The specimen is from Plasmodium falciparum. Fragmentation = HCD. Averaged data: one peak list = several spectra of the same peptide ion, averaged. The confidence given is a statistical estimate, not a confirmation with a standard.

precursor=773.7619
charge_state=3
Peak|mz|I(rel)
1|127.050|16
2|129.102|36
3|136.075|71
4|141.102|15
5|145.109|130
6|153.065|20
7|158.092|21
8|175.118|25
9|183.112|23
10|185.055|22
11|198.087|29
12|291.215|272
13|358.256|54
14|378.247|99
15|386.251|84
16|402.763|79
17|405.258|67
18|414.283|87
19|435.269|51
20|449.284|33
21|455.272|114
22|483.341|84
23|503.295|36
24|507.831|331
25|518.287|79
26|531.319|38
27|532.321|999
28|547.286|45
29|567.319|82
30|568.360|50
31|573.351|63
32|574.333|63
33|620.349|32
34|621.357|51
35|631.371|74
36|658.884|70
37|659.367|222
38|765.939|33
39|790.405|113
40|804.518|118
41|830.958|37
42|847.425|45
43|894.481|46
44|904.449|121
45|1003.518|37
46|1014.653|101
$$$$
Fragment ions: 291.215 = y1 | 378.247 = y2 | 435.269 = y3 | 532.321 = y4 | 804.518 = y5 | 402.763 = y5++ | 1014.653 = y7 | 507.831 = y7++ | 573.351 = y8++ | 658.884 = y10++ | 830.958 = y14++ | 386.251 = b3 | 659.367 = b5 | 790.405 = b6 | 847.425 = b7 | 904.449 = b8 | 1003.518 = b9 | 894.481 = b15++ | 358.256 = a3 | 631.371 = a5 | 483.341 = internal-PIK(itraq4) | 145.109 = tag ion
Rank 1: (itraq4)-LGAC(cam)LMGGVGNMPIK(itraq4)PGSK(itraq4)
Certainty: high, 99%
Chemical formula: C92[13C]9H175N26[15N]3O26S3
Matched intensity: 75%
Backbone bonds with an ion: 13 of 18
Order not shown by the fragments: L1-A3, C4-L5, G10-N11, P13-I14